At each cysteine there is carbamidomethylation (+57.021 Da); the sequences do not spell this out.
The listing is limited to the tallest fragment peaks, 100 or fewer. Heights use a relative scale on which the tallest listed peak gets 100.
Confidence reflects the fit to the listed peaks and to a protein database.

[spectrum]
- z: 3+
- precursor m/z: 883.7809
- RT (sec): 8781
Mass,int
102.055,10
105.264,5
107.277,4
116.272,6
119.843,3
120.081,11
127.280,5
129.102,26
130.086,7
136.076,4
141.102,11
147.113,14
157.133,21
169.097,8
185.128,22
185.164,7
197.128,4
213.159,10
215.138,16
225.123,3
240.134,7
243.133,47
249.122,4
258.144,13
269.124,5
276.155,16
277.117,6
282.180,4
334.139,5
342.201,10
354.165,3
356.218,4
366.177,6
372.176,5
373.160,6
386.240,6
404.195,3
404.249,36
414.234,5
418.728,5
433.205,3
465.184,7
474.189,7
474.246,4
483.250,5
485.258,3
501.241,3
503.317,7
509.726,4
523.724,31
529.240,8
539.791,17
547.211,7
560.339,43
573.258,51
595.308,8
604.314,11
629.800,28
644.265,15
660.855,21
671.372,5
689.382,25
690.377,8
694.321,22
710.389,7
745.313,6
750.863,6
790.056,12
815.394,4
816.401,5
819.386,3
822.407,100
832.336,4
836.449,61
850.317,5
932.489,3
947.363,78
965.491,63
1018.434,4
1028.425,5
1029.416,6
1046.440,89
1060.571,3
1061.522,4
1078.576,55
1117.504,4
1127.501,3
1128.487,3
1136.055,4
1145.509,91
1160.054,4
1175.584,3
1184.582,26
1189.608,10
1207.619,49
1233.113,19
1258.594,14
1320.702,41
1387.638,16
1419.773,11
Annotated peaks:
mz,ion
102.06,E immonium
120.08,F immonium
129.10,y1-H2O
130.09,y1-NH3
136.08,Y immonium
141.10,int AP-CO
147.11,y1
157.13,a2
169.10,int AP
185.13,b2
185.16,int VL-CO
213.16,int VL
215.14,int LE-CO
225.12,int LE-H2O
243.13,int LE
249.12,int EF-CO
258.14,y2-H2O
269.12,int PGN
276.16,y2
277.12,int EF
282.18,b3
334.14,int FEG
342.20,int VLE
354.17,int ELE-H2O
356.22,int LEL
366.18,int PPGN
372.18,int ELE
386.24,y3-H2O
404.25,y3
414.23,int EGVK
418.73,y7²⁺
433.21,int FEGV
474.25,y8-H2O²⁺
483.25,y8²⁺
485.26,int LELE
503.32,y4
529.24,int PPGNY
539.79,y9²⁺
547.21,int PGNYD
560.34,y5
595.31,y10-H2O²⁺
604.31,y10²⁺
644.27,int PPGNYD
660.86,y11²⁺
671.37,y6-H2O
689.38,y6
710.39,y12²⁺
790.06,y21³⁺
822.41,y22³⁺
836.45,y7
965.49,y8
1060.57,y9-H2O
1078.58,y9
1136.06,y20²⁺
1175.58,y21-H2O²⁺
1184.58,y21²⁺
1189.61,y10-H2O
1207.62,y10
1233.11,y22²⁺
1320.70,y11
1419.77,y12
Suggested sequence: IAPPGNYDTSDVVLELEFEGVKEK
Estimated probability: 0.99
Precursor mass error: -0.5 ppm
Bond coverage: 15 of 23
Source protein: V-type proton ATPase catalytic subunit A (ATP6V1A, P38606)
Residues: 179-202
Species: Homo sapiens
Measured neutral mass: 2648.321 Da
Specificity: one end was not made by the enzyme

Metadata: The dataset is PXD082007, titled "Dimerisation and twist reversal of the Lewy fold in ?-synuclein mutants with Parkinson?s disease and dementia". The specimen is from Homo sapiens. The sample: material: brain; extract: sarkosyl-insoluble fraction; method: label-free LC-MS/MS, Q Exactive Plus. Protein cleavage by trypsin. Fragmented using HCD.